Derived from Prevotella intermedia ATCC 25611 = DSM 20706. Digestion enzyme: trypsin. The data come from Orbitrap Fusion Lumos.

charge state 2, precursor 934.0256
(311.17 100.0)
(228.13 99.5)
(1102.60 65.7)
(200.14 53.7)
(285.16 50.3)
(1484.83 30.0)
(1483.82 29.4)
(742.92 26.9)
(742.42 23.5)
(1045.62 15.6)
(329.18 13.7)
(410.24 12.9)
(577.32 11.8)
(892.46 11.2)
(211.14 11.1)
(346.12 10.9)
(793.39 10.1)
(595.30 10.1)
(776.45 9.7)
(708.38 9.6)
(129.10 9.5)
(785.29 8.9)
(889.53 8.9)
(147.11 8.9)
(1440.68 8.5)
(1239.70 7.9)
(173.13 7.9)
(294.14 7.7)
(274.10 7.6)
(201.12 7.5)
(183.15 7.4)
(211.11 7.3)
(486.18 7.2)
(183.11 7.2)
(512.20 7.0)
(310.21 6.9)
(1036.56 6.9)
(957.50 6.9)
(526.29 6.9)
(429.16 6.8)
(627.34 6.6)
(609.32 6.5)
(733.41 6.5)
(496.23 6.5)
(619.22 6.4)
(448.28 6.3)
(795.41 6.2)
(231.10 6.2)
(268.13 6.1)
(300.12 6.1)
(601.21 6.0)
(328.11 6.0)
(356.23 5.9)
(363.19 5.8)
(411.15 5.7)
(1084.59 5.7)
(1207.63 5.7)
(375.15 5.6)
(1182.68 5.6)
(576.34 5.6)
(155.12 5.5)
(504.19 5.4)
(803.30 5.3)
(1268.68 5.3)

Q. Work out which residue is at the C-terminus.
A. Lysine, K.

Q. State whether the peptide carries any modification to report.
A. None to report.

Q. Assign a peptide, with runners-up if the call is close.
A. NIGVPFGHGVISIQSTLK [secure, 99%]

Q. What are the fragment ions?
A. 129.10 y1-H2O, 147.11 y1, 200.14 a2, 211.11 b2-NH3, 228.13 b2, 268.13 b3-NH3, 285.16 b3, 311.17 internal SIQ-H2O, 329.18 internal SIQ, 448.28 y4, 496.23 internal PFGHG, 576.34 y5, 595.30 internal PFGHGV, 733.41 y14-H2O^2+, 742.42 y14^2+, 742.92 y14^2+ M+1, 776.45 y7, 889.53 y8, 1045.62 y10, 1182.68 y11, 1239.70 y12, 1483.82 y14, 1484.83 y14 M+1

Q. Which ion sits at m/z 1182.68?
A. The signal at m/z 1182.68 is annotated y11: the last 11 residues (HGVISIQSTLK), charge 1+.

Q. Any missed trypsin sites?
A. No site was missed.